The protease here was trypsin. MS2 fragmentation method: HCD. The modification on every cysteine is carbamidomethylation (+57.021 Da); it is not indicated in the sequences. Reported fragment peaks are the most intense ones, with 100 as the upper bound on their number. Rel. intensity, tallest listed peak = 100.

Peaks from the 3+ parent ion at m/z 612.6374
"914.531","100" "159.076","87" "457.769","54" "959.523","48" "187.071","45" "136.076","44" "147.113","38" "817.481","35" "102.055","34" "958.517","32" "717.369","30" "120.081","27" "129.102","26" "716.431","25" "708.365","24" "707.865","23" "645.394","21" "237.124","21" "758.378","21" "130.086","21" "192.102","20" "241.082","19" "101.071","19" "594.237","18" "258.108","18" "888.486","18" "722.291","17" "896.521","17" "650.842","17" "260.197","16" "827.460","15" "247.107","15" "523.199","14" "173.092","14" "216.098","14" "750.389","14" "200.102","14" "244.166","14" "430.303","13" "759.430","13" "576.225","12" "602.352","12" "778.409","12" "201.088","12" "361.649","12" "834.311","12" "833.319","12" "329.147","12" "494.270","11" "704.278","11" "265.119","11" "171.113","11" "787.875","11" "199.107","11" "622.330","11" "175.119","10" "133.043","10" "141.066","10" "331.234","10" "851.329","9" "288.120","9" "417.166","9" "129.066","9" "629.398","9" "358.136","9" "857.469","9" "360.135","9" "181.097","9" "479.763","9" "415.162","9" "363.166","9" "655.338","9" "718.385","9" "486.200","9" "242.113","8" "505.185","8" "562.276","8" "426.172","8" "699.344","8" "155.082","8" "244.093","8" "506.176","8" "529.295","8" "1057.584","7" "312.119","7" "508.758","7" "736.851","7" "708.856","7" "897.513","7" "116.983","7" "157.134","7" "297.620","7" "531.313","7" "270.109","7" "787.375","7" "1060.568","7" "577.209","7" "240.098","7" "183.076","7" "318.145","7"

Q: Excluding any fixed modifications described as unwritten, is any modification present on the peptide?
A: Nope.

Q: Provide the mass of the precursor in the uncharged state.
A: Using (m/z − 1.00728) × 3, the mass is 1834.890 Da.

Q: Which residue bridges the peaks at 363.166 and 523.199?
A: Observed difference: 160.033. Matching residue: cysteine (C) with carbamidomethylation. Residue mass: 160.031.

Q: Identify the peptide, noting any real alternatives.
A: QSFCAQEAPTASQGLLK
Confidence: confident
Other possibilities: nothing close

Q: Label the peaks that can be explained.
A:
m/z 101.071: a1
m/z 102.055: imm. E
m/z 120.081: imm. F
m/z 129.102: y1-18
m/z 130.086: y1-17
m/z 133.043: imm. C(cam)
m/z 147.113: y1
m/z 216.098: b2
m/z 260.197: y2
m/z 329.147: AQE internal
m/z 360.135: CAQ internal
m/z 363.166: b3
m/z 430.303: y4
m/z 457.769: y9^2
m/z 505.185: b4-18
m/z 506.176: b4-17
m/z 523.199: b4
m/z 576.225: b5-18
m/z 577.209: b5-17
m/z 594.237: b5
m/z 645.394: y6
m/z 704.278: b6-18
m/z 716.431: y7
m/z 722.291: b6
m/z 817.481: y8
m/z 833.319: b7-18
m/z 834.311: b7-17
m/z 851.329: b7
m/z 896.521: y9-18
m/z 897.513: y9-17
m/z 914.531: y9

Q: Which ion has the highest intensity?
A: The identity of the m/z 914.531 peak is y9: the last 9 residues (PTASQGLLK), charge 1+.

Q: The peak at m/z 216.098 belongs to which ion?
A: The signal at m/z 216.098 is annotated b2: the first 2 residues (QS), charge 1+.

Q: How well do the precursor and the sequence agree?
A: Error +1.1 ppm vs. calculated m/z 612.6367.

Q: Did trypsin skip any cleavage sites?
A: It has none.